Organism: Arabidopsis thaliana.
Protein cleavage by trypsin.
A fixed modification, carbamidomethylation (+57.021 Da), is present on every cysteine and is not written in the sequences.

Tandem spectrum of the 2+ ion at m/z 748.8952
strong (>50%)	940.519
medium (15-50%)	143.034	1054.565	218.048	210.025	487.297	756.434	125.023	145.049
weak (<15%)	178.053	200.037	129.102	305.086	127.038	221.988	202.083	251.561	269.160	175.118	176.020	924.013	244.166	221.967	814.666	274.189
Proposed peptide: GGSLQNPSPTAPSRK
ID confidence: fairly high, 90%
Modified residues: none
Calculated mass: 1495.7743 Da
Mass error: +1.0 ppm
Intensity explained: 42%
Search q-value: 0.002
Precursor neutral mass: 1495.776 Da
Peak labels: 129.102 = y1-H2O+, 202.083 = b3+, 487.297 = y4+, 756.434 = y7+, 940.519 = y9+, 1054.565 = y10+